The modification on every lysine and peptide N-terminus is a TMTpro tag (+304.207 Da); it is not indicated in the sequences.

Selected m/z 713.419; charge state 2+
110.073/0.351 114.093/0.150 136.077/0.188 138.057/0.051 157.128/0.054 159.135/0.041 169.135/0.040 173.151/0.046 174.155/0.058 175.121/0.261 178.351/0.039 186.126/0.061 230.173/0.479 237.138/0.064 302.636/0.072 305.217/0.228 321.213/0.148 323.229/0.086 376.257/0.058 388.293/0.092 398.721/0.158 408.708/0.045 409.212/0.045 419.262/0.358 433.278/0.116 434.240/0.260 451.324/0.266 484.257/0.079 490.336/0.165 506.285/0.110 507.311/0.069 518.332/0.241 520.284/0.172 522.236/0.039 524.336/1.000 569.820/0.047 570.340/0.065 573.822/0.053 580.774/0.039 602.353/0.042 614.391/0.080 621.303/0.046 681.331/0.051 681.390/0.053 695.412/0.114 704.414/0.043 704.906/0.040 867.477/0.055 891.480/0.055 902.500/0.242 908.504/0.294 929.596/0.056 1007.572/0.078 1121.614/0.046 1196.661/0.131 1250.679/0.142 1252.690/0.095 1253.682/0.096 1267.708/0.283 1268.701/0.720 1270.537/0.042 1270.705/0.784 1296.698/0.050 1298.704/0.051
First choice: NVPATDHVIR - confident, 98%
Molecular formula: C56[13C]7H105N17[15N]2O18
Monoisotopic mass: 1424.8061 Da
Explained intensity: 39%
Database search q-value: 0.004
Observed mass: 1424.823 Da
Order taken from the database: P3-D6
Annotated peaks: 175.121 y1 +R; 524.336 y4 +HVI; 908.504 y8; 1007.572 y9 +V; 419.262 b1 +N; 518.332 b2 +V; 902.500 b6; 520.284 b7(2+) +H; 569.820 b8(2+) +V; 507.311 y4-17; 891.480 y8-17; 490.336 a2; 704.414 parent-18(2+); 704.906 parent-17(2+); 522.236 int(PATDH); 621.303 int(PATDHV); 110.073 Imm-H; 305.217 tag ion

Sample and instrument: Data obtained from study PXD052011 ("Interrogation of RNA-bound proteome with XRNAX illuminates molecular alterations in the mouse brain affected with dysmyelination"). The material is from Mus musculus. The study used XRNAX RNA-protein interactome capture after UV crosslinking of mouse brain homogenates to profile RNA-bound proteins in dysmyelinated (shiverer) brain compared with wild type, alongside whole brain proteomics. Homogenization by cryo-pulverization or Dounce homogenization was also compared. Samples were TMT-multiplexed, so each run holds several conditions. Sample conditions: material: whole brain. Digestion protease: trypsin. Fragment spectra were generated by HCD and measured on Q Exactive HF-X.